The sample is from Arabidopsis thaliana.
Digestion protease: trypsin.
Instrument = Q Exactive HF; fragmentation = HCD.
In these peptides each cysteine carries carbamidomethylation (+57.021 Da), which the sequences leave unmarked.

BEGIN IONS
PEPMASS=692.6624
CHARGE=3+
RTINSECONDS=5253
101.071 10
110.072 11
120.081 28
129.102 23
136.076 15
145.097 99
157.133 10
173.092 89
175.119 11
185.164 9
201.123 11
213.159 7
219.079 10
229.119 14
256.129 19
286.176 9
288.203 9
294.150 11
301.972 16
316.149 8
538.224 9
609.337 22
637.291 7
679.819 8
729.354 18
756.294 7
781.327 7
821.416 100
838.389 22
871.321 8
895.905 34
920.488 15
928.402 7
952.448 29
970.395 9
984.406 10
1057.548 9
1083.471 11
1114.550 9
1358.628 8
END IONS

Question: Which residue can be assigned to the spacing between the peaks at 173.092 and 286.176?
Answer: A residue mass of 113.084, that of leucine or isoleucine (L/I), matches the observed gap of 113.084.

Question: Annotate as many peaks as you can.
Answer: imm(H) = 110.072; imm(F) = 120.081; a(2)+ = 145.097; b(2)+ = 173.092; y(1)+ = 175.119; internal-SL = 201.123; internal-SM = 219.079; internal-LD = 229.119; b(3)+ = 286.176; internal-LDS = 316.149; y(5)+ = 609.337; y(12)++ = 679.819; y(13)++ = 729.354; y(7)+ = 821.416; y(15)++ = 838.389; y(16)++ = 895.905; y(8)+ = 920.488; y(17)++ = 952.448; y(9)+ = 1057.548; y(10)+ = 1114.550; y(12)+ = 1358.628

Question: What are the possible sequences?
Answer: TALDSMVEDGHVPDSSLFR (prob. 99%)